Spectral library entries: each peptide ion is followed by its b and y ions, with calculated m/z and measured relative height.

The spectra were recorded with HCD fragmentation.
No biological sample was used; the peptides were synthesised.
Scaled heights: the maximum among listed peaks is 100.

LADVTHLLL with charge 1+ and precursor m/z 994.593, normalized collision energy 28
495.33	14	y4
596.38	7	y5
637.33	44	b6
750.41	100	b7
863.50	65	b8

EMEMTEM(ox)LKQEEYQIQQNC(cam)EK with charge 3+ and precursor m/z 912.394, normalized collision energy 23
261.09	13	b2
390.13	17	b3
460.22	11	y7^2
524.25	11	y8^2
550.23	21	y4
605.78	14	y9^2
678.29	33	y5
763.31	17	b12^2
798.85	11	y12^2
806.35	100	y6
844.85	17	b13^2
862.90	17	y13^2
908.88	15	b14^2
919.43	78	y7
919.44	78	y14^2
965.42	18	b15^2
992.96	21	y15^2
1047.49	35	y8
1057.48	16	y16^2
1108.00	52	y17^2
1173.52	31	y18^2
1210.55	35	y9
1238.05	38	y19^2
1339.59	11	y10
1525.62	12	b12

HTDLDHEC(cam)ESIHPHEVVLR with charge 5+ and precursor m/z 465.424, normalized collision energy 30
175.12	32	y1
194.14	3	y3^2
239.11	15	b2
288.20	66	y2
329.52	4	y8^3
354.14	11	b3
360.16	11	b6^2
376.72	14	y6^2
387.27	100	y3
424.68	18	b7^2
425.25	41	y7^2
467.22	9	b4
486.34	38	y4
492.21	4	b12^3
493.78	10	y8^2
504.70	13	b8^2
569.22	11	b9^2
570.24	20	b14^3
582.25	23	b5
593.84	9	y10^2
612.73	19	b10^2
613.26	38	b15^3
615.38	14	y5
646.28	10	b16^3
658.36	3	y11^2
695.67	5	y17^3
737.80	13	b12^2
752.44	16	y6
849.49	20	y7

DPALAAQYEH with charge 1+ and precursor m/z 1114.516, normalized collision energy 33
156.08	72	y1
213.09	15	b2
284.12	93	b3
285.12	26	y2
397.21	61	b4
448.18	52	y3
468.25	100	b5
539.28	85	b6
576.24	28	y4
647.28	54	y5
667.34	43	b7
718.32	32	y6
830.40	23	b8
831.40	17	y7
902.44	7	y8
959.45	11	b9
999.49	43	y9

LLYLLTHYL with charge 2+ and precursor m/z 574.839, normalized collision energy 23
132.10	1	y1
227.18	46	b2
295.17	4	y2
390.24	21	b3
427.76	1	b7^2
432.22	7	y3
461.76	16	y7^2
503.32	10	b4
509.29	1	b8^2
518.30	2	y8^2
533.27	18	y4
616.41	4	b5
646.36	34	y5
717.45	1	b6
759.44	30	y6
854.51	5	b7
922.50	100	y7
1017.58	3	b8
1035.59	9	y8

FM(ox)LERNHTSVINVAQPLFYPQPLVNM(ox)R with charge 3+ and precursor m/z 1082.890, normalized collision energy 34
175.12	15	y1
436.20	8	y3
523.25	13	b8^2
535.27	10	y4
566.76	40	b9^2
616.30	33	b10^2
672.84	23	b11^2
729.86	100	b12^2
745.40	27	y6
779.40	36	b13^2
807.38	4	b6
814.91	20	b14^2
878.94	15	b15^2
944.44	10	b7
970.51	58	y8
1045.49	6	b8
1133.58	21	y9
1231.59	8	b10
1280.65	18	y10
1344.67	7	b11
1490.78	26	y12
1618.84	6	y13
1756.88	9	b15

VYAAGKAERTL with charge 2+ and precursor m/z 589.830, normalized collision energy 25
263.14	3	b2
334.18	3	b3
387.73	1	y7^2
389.25	1	y3
405.21	1	b4
423.25	2	y8^2
458.76	8	y9^2
462.23	1	b5
473.76	1	b9^2
518.29	1	y4
524.28	1	b10^2
540.30	4	y10^2
589.33	5	y5
590.33	100	b6
661.37	1	b7
717.43	1	y6
774.45	4	y7
790.41	1	b8
845.48	3	y8
916.52	4	y9
1079.58	1	y10

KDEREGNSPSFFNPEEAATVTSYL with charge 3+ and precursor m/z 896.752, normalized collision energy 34
132.10	29	y1
244.13	14	b2
295.17	89	y2
373.17	8	b3
382.20	5	y3
415.19	5	b7^2
458.71	4	b8^2
483.24	8	y4
529.27	3	b4
550.75	7	b10^2
624.29	22	b11^2
658.32	4	b5
697.82	18	b12^2
715.34	5	b6
754.84	100	b13^2
803.37	4	b14^2
829.38	5	b7
867.89	33	b15^2
916.41	14	b8
932.41	46	b16^2
967.93	34	b17^2
1003.45	25	b18^2
1053.97	20	b19^2
1100.50	4	b10
1103.51	7	b20^2
1247.57	7	b11
1394.63	4	b12
1508.68	7	b13

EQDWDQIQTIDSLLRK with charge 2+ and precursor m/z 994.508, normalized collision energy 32
147.11	6	y1
258.11	26	b2
303.21	17	y2
373.14	23	b3
416.30	9	y3
529.38	9	y4
616.41	53	y5
674.24	14	b5
715.40	8	y12^2
731.44	51	y6
802.30	11	b6
808.44	17	y13^2
844.53	31	y7
865.96	21	y14^2
915.38	7	b7
921.46	11	b15^2
945.57	78	y8
1073.63	100	y9
1186.72	55	y10
1314.77	40	y11
1429.80	46	y12
1615.88	8	y13

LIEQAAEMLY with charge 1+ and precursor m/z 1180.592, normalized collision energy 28
182.08	1	y1
227.18	14	b2
295.17	4	y2
356.22	13	b3
426.21	2	y3
484.28	24	b4
555.31	57	b5
626.35	51	b6
697.32	4	y6
755.39	100	b7
825.38	3	y7
886.43	89	b8
999.52	22	b9

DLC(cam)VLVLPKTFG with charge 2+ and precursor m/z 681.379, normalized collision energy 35
223.11	6	y2
229.12	21	b2
324.16	7	y3
389.15	61	b3
452.25	12	y4
488.22	21	b4
549.30	100	y5
601.30	12	b5
662.39	24	y6
700.37	3	b6
761.46	6	y7
813.45	1	b7
874.54	7	y8
973.61	3	y9
1133.64	1	y10
1139.65	1	b10

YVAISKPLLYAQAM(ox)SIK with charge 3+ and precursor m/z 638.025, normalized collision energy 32
147.11	11	y1
260.20	4	y2
263.14	83	b2
334.18	32	b3
347.23	11	y3
494.26	11	y4
565.30	22	y5
625.84	22	y11^2
689.89	16	y12^2
693.36	25	y6
733.41	17	y13^2
764.40	44	y7
789.95	9	y14^2
825.47	63	y15^2
872.52	6	b8
875.00	9	y16^2
927.46	45	y8
985.61	9	b9
1040.54	22	y9
1153.63	8	y10
1250.68	100	y11
1465.81	4	y13

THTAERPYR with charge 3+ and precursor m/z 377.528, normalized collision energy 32
175.12	21	y1
239.11	14	b2
338.18	15	y2
396.21	18	y6^2
435.24	20	y3
446.74	100	y7^2

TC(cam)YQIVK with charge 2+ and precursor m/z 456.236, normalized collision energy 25
147.11	18	y1
246.18	11	y2
262.09	34	b2
325.70	1	y5^2
359.27	8	y3
405.71	21	y6^2
425.15	2	b3
487.32	9	y4
553.21	7	b4
650.39	100	y5
666.29	6	b5
765.36	2	b6
810.42	27	y6